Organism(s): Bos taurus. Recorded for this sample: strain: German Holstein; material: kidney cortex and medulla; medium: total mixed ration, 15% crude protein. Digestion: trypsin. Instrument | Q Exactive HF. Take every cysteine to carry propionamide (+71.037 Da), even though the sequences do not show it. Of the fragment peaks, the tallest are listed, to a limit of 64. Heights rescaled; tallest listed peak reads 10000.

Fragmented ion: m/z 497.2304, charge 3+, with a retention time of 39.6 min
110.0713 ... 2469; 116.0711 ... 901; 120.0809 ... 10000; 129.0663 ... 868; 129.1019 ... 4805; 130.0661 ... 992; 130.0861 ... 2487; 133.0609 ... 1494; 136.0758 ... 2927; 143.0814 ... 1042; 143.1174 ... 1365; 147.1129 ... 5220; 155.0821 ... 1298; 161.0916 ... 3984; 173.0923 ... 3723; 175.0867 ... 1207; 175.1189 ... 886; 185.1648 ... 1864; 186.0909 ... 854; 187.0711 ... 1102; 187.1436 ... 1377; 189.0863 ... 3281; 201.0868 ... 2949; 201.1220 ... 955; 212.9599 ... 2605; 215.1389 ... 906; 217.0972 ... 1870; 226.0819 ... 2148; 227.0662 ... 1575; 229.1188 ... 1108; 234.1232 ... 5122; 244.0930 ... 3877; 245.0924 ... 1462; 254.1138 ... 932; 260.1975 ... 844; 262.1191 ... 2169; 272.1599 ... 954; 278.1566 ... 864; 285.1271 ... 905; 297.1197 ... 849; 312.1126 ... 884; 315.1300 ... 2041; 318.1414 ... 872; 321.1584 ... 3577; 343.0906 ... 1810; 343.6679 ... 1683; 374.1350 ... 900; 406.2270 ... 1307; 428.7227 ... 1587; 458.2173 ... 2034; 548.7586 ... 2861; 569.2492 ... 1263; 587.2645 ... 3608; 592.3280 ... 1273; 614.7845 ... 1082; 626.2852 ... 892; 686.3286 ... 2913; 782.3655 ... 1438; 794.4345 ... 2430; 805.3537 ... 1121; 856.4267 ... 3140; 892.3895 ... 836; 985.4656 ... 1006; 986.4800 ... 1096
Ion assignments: 120.08 (imm. F), 147.11 (y1), 234.12 (a2), 129.10 (y1-H2O), 244.09 (int. DQ), 587.26 (y4), 321.16 (y2), 856.43 (y7), 686.33 (y5), 548.76 (y9-NH3^2+), 130.09 (y1-NH3), 110.07 (imm. H), 262.12 (b2), 315.13 (int. QEG), 458.22 (y3), 343.67 (y5^2+), 428.72 (y7^2+), 245.09 (b2-NH3), 569.25 (y4-H2O), 229.12 (int. VE), 187.07 (int. EG), 614.78 (y10^2+), 985.47 (y8), 201.12 (int. VE-CO), 285.13 (y4-H2O^2+), 312.11 (int. HC), 297.12 (int. QEG-H2O)
Top hit: NFDQEGLVEHCK [very high, 99%]
PTMs: only the fixed ones
Molecular formula: C63H96N18O22S
Calculated monoisotopic mass: 1488.6667 Da
Precursor error: +1.8 ppm
Backbone bonds with an ion: 8 of 11
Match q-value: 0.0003
Protein match: E3 ubiquitin-protein ligase RNF114 (RNF114, Q4U5R4)
Location: 152-163
Measured neutral mass: 1488.669 Da